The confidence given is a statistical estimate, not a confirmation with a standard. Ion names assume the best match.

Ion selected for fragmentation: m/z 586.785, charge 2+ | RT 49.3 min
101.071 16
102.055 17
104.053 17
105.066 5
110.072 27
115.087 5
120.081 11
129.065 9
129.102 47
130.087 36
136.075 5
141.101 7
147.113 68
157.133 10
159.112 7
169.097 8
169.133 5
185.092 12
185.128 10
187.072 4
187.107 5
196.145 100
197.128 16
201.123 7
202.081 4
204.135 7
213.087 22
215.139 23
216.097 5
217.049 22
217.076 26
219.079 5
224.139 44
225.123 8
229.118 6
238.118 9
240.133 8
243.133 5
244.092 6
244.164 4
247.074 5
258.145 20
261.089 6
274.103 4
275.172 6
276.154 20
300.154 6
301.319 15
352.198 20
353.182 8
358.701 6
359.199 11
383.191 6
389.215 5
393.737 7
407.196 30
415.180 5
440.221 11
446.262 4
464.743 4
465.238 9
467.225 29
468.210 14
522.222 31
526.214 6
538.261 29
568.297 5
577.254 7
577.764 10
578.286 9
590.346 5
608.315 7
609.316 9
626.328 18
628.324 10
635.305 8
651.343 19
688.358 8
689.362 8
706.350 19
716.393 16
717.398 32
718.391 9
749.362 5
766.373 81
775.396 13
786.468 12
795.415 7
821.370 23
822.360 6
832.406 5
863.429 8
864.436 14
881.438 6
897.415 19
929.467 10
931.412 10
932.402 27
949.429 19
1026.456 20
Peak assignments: no ion series assigned
Hits: none found
Neutral mass: 1171.555 Da

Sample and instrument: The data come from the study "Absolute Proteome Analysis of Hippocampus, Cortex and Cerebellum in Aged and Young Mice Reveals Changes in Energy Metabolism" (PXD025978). The origin of the sample is Mus musculus. Sample details: strain: C57BL/10J; extract: SDS lysate, MED FASP LysC and trypsin digest. Protease used: trypsin. The measurements used Q Exactive HF as the mass spectrometer and HCD for fragmentation.